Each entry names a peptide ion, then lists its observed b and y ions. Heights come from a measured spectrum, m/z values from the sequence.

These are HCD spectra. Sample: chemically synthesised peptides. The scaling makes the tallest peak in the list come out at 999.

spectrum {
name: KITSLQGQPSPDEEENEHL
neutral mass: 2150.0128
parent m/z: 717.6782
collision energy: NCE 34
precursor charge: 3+
mass	relative abundance	Annotation
556.231	999	y9^2
1111.454	956	y9
856.489	914	b8
269.161	765	y2
543.350	510	b5
671.409	510	b6
1014.401	446	y8
899.374	383	y7
512.246	276	y4
641.289	276	y5
1295.539	276	y11
343.234	234	b3
728.430	234	b7
242.186	191	b2
648.273	191	y11^2
599.747	170	y10^2
770.332	170	y6
398.203	149	y3
1040.573	149	b10
1198.486	149	y10
132.102	128	y1
336.208	128	b6^2
364.719	106	b7^2
428.748	106	b8^2
}

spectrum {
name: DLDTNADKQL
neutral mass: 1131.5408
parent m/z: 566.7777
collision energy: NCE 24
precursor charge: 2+
mass	relative abundance	Annotation
904.437	999	y8
229.118	687	b2
1001.453	562	b9
789.410	462	y7
344.145	437	b3
688.362	400	y6
132.102	325	y1
501.230	262	b9^2
873.395	262	b8
574.320	250	y5
445.193	225	b4
503.282	212	y4
630.273	162	b6
260.160	137	y2
388.255	125	y3
745.300	112	b7
559.236	75	b5
452.722	62	y8^2
437.201	50	b8^2
509.264	37	y9^2
395.209	12	y7^2
}

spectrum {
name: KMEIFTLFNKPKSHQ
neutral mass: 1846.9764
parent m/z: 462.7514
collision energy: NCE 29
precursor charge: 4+
mass	relative abundance	Annotation
493.264	999	y8^2
549.806	679	y9^2
600.330	639	y10^2
502.269	549	b4
596.315	350	y5
649.338	240	b5
147.076	170	y1
419.730	160	y7^2
750.385	140	b6
389.185	100	b3
366.873	70	y9^3
371.167	70	y3
673.864	70	y11^2
724.410	70	y6
838.453	60	y7
400.556	50	y10^3
284.135	40	y2
362.709	40	y6^2
375.696	40	b6^2
985.521	40	y8
260.143	30	b2
329.179	30	y8^3
567.976	30	b14^3
298.661	20	y5^2
449.579	20	y11^3
499.262	20	y4
863.470	20	b7
}

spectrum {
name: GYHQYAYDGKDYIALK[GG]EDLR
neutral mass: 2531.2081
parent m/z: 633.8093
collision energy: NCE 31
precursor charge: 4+
mass	relative abundance	Annotation
288.203	999	y2
532.273	829	y4
774.410	500	y5
731.307	350	b12^2
387.709	290	y5^2
444.251	270	y6^2
403.230	240	y3
823.368	240	b14^2
720.310	230	b6
649.775	200	b11^2
358.151	190	b3
787.849	180	b13^2
887.495	180	y6
958.532	160	y7
486.210	150	b4
175.119	130	y1
649.273	130	b5
879.910	130	b15^2
998.400	110	b8
479.769	100	y7^2
883.373	90	b7
825.428	70	y13^2
906.960	50	y14^2
512.279	30	y12^3
739.404	30	y11^2
771.382	30	y18^3
1055.422	30	b9
360.659	20	b6^2
493.272	20	y11^3
536.311	20	y8^2
592.262	20	b10^2
667.655	20	b16^3
749.011	20	b18^3
942.479	20	y15^2
1183.517	20	b10
1298.544	20	b11
325.140	10	b5^2
442.190	10	b7^2
499.704	10	b8^2
628.655	10	y15^3
683.009	10	y16^3
1071.616	10	y8
}

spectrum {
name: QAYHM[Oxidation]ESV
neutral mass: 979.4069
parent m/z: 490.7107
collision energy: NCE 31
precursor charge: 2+
mass	relative abundance	Annotation
205.118	999	y2
118.086	933	y1
391.163	657	y6^2
618.255	302	y5
781.319	223	y6
432.171	197	b7^2
200.103	184	b2
500.225	118	b4
647.261	118	b5
776.303	118	b6
852.356	105	y7
481.196	92	y4
863.335	92	b7
388.655	66	b6^2
}